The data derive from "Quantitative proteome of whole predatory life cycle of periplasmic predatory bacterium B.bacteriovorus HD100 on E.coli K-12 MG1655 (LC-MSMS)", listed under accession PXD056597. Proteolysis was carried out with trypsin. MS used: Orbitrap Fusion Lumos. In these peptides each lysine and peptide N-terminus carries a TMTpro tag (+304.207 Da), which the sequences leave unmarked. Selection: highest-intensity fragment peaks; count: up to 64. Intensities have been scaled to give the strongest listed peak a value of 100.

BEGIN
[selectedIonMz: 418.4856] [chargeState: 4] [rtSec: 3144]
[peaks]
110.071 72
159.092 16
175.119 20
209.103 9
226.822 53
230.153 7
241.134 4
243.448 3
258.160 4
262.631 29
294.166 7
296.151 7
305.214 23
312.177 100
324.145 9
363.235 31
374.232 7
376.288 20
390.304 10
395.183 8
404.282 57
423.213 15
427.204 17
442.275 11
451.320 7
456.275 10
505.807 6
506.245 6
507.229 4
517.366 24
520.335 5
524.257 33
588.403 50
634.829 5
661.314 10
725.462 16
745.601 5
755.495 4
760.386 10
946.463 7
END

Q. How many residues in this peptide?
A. It has 11 residues.

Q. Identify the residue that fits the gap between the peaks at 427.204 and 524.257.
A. Delta = 97.053; match: proline (P) (residue mass 97.053).

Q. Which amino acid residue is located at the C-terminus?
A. Arginine, symbol R.

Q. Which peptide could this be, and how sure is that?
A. VLAHWVHPDHR
Certainty: 0.99
Also possible: nothing close

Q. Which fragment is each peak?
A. 175.119 y1, 312.177 y2, 427.204 y3, 524.257 y4, 262.631 y4++, 661.314 y5, 760.386 y6, 946.463 y7, 404.282 b1, 517.366 b2, 588.403 b3, 725.462 b4, 363.235 b4++, 456.275 b5++, 505.807 b6++, 294.166 y2-H2O, 506.245 y4-H2O, 507.229 y4-NH3, 376.288 a1, 209.103 internal AH, 296.151 internal HW-CO, 324.145 internal HW, 395.183 internal AHW, 423.213 internal HWV, 110.071 imm H, 159.092 imm W, 305.214 whole tag

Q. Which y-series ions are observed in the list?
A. y1, y2, y3, y4, y5, y6 and y7.

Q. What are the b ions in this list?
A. b1, b2, b3, b4, b5 and b6.